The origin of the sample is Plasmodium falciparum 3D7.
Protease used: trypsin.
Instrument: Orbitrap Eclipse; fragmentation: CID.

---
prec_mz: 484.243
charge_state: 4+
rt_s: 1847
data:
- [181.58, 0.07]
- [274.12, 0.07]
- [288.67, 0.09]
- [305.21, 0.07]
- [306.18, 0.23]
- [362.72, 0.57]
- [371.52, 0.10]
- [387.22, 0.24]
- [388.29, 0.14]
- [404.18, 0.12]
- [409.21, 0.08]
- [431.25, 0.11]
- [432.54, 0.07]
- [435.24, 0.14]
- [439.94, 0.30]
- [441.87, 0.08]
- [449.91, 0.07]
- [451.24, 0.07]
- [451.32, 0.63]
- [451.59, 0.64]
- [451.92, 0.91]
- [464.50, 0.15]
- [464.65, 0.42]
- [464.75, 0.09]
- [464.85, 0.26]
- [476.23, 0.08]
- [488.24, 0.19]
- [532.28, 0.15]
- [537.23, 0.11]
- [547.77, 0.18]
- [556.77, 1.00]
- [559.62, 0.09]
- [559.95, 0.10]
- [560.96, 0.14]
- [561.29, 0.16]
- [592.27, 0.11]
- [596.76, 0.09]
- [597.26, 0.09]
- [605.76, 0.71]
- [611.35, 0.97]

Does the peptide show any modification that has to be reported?
Yes, namely a TMTpro tag on the N-terminus, phosphorylation on T4, carbamidomethylation on C9 and a TMTpro tag on K10.

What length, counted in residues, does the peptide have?
Residue count: 10.

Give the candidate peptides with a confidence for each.
(tmtpro)-RDNT(ph)SDHIC(cam)K(tmtpro) (probable, 95%)

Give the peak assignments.
556.77: b(7)-98(2+)
611.35: y(2)
605.76: b(7)(2+)
451.32: y(1)
362.72: y(3)(2+)
387.22: b(4)-98(2+)
306.18: y(2)(2+)
488.24: b(6)-98(2+)
532.28: y(6)(2+)
404.18: b(7)(3+)
537.23: b(6)(2+)
431.25: y(4)(2+)
597.26: b(7)-18(2+) iso1
288.67: b(2)(2+)
596.76: b(7)-18(2+)
441.87: b(8)(3+)
274.12: internal IC(cam)
305.21: intact tag

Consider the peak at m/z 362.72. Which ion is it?
m/z 362.72, ion y(3)(2+), the last 3 residues (ICK), charge 2+.

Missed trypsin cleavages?
The count is 1, after R1.